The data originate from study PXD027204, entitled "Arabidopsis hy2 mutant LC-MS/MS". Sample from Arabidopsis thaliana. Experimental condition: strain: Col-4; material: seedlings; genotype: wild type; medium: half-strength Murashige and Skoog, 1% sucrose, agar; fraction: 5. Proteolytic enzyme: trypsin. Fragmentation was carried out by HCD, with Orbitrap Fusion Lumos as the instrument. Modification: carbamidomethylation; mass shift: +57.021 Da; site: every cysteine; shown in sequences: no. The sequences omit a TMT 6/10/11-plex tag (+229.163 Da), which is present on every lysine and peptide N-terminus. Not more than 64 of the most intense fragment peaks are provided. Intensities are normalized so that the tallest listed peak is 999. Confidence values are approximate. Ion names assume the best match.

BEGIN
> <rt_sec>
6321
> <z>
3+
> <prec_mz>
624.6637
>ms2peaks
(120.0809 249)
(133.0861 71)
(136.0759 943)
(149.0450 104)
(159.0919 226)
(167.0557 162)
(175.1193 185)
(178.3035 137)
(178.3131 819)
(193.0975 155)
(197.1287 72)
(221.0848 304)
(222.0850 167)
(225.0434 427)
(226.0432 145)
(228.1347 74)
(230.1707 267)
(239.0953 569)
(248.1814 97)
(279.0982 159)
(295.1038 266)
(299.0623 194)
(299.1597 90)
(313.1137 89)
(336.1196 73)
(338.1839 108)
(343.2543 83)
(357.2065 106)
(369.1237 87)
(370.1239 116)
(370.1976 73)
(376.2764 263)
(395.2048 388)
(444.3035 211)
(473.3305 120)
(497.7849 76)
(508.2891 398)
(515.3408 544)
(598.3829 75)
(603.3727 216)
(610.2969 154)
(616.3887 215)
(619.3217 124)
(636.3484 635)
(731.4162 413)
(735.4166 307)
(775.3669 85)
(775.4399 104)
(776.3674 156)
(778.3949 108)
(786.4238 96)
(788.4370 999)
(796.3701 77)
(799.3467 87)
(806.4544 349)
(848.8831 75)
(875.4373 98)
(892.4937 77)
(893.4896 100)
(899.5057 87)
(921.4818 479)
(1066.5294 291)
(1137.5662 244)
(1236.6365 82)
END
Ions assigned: immonium Y = 136.08, y1 = 175.12, int(VQ) = 228.13, cleaved tag = 230.17, int(YD) = 279.10, int(DGY) = 336.12, y2 = 338.18, y3 = 395.20, b2 = 444.30, y4 = 508.29, b3 = 515.34, b4-18 = 598.38, b4 = 616.39, y5-17 = 619.32, y5 = 636.35, b5 = 731.42, y6 = 735.42, b6 = 788.44, y7 = 806.45, y8 = 921.48, b8 = 1066.53, b9 = 1137.57, b10 = 1236.64
Candidate: TLATDGYDAVQIGYR (prob. 0.99)
Formula: C80[13C]4H131N20[15N]O27
Calculated monoisotopic mass: 1870.9628 Da
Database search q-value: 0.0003
Neutral mass: 1870.969 Da
Residues whose order the peaks leave open: T1-L2